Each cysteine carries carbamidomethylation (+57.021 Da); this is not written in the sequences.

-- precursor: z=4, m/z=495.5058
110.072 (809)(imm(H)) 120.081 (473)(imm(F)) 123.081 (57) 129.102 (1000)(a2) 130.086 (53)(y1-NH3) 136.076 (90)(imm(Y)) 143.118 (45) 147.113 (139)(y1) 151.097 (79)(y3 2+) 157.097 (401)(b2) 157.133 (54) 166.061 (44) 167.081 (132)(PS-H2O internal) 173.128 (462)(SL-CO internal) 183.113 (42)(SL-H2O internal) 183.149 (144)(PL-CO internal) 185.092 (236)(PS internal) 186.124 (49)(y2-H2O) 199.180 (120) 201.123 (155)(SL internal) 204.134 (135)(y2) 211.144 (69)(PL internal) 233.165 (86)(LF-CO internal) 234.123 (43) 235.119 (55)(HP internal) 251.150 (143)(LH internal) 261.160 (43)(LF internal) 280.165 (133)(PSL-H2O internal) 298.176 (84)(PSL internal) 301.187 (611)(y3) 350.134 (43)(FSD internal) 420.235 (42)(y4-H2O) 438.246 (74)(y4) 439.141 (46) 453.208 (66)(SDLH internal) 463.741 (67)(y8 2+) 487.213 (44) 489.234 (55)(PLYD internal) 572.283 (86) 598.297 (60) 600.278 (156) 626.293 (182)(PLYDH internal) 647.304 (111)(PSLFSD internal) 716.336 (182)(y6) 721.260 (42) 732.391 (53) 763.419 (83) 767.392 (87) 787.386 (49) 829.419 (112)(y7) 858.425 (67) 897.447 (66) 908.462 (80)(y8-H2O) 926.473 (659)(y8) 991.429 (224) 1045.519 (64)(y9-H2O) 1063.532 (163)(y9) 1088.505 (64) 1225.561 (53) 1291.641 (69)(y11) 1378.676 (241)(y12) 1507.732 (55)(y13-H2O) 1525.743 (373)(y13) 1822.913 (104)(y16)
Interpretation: GVPSLFSDLHPLYDHPGK 99%
PTMs: none | Elemental formula: C92H135N23O26 | Calculated mass: 1977.9949 Da | Mass error: -0.4 ppm | Matched intensity: 84% | Bond coverage: 12 of 17 | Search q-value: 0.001 | Precursor neutral mass: 1977.994 Da

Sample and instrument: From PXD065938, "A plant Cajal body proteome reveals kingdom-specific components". Derived from Nicotiana benthamiana. Digested with trypsin. The peak lists were processed by MaxQuant, which moves fragments of known charge to their 1+ m/z.